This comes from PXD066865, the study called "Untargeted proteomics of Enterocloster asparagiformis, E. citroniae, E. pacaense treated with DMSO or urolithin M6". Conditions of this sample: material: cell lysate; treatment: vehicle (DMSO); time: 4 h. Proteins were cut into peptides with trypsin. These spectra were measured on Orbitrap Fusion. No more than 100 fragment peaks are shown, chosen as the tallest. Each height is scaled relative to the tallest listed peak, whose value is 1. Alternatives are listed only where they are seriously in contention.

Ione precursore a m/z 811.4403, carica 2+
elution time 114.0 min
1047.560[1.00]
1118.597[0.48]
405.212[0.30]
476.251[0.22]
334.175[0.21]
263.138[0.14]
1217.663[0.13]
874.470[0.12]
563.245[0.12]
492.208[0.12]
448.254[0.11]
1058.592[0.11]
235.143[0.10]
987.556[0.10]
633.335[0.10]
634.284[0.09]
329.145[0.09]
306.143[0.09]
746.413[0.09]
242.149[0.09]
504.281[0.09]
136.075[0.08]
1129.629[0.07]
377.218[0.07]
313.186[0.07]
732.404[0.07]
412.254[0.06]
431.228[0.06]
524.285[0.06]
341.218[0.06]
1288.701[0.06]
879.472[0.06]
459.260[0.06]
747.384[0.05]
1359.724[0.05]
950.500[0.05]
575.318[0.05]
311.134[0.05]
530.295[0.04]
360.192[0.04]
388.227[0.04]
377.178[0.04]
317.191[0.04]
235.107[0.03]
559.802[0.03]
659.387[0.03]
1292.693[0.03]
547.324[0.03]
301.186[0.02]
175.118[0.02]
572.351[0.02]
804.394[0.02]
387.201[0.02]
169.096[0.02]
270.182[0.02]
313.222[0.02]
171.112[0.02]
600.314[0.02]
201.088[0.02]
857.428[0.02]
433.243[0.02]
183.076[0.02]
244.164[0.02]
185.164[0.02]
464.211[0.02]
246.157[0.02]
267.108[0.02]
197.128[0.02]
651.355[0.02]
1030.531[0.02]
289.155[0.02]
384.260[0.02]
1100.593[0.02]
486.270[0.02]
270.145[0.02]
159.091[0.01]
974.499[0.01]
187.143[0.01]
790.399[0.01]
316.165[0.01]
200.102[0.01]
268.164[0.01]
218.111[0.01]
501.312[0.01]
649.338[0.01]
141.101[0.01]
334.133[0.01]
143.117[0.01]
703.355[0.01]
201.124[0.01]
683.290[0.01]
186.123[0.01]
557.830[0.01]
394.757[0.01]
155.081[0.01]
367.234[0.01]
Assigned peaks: 244.164 -> y2 +PK; 301.186 -> y3 +G; 448.254 -> y4 +F; 633.335 -> y6 +GQ; 732.404 -> y7 +V; 879.472 -> y8 +F; 950.500 -> y9 +A; 1047.560 -> y10 +P; 524.285 -> y10++; 1118.597 -> y11 +A; 559.802 -> y11++; 1217.663 -> y12 +V; 1288.701 -> y13 +A; 263.138 -> b2 +VY; 334.175 -> b3 +A; 405.212 -> b4 +A; 504.281 -> b5 +V; 575.318 -> b6 +A; 431.228 -> y4-NH3; 1030.531 -> y10-NH3; 316.165 -> b3-H2O; 387.201 -> b4-H2O; 486.270 -> b5-H2O; 235.143 -> a2; 377.218 -> a4; 547.324 -> a6; 141.101 -> int. AP-CO; 143.117 -> int. AV-CO; 155.081 -> int. GP; 169.096 -> int. AP; 171.112 -> int. AV; 235.107 -> int. YA; 242.149 -> int. AAV; 268.164 -> int. VAP; 306.143 -> int. YAA; 313.186 -> int. AAVA; 600.314 -> int. PAFVGQ; 136.075 -> Imm-Y
Hits:
1. VYAAVAPAFVGQFGPK, 99%
Modifications: none
Error: -0.2 ppm
Cleavages seen: 12 of 15